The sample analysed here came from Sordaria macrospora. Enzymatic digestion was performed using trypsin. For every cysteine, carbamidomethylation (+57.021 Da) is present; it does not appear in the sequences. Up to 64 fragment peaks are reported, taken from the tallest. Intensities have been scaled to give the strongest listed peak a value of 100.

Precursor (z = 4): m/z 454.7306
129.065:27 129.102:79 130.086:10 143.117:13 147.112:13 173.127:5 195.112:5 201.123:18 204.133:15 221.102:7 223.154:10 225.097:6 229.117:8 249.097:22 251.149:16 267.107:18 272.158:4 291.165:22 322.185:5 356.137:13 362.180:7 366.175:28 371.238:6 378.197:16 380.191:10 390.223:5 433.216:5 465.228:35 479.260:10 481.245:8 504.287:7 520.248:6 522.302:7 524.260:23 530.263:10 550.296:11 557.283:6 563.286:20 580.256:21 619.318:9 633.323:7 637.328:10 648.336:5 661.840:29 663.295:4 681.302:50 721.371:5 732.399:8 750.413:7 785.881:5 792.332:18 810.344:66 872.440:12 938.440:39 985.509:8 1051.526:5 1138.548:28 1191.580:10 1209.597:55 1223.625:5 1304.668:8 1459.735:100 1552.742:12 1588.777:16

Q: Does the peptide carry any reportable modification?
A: Negative.

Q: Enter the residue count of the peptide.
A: Residue count: 18.

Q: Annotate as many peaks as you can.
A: 147.112: y1, 204.133: y2, 291.165: y3, 378.197: y4, 465.228: y5, 580.256: y6, 681.302: y7, 810.344: y8, 938.440: y9, 1051.526: y10, 1138.548: y11, 380.191: y11^3, 1209.597: y12, 661.840: y13^2, 1459.735: y14, 1588.777: y15, 530.263: y15^3, 563.286: y16^3, 129.065: b2, 129.102: y1-H2O, 130.086: y1-NH3, 663.295: y7-H2O, 792.332: y8-H2O, 1191.580: y12-H2O, 1304.668: y13-H2O, 721.371: y14-H2O^2, 785.881: y15-H2O^2, 173.127: int(SL-CO), 201.123: int(SL), 223.154: int(HL-CO), 229.117: int(VE), 249.097: int(EH-H2O), 251.149: int(HL), 267.107: int(EH), 272.158: int(LAS), 322.185: int(HLA), 366.175: int(VEH), 479.260: int(VEHL)

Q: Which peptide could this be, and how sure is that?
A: GAVEHLASLKETDSSSGK [very strong, 99%]

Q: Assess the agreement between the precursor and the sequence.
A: The calculated m/z equals 454.7325; accordingly, the error equals -4.2 ppm.

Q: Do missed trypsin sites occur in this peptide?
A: 1 altogether: after K10.

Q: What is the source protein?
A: Tetratricopeptide repeat protein 15 (SMACR_01102, A0A8S8ZTX9), residues 331 to 348.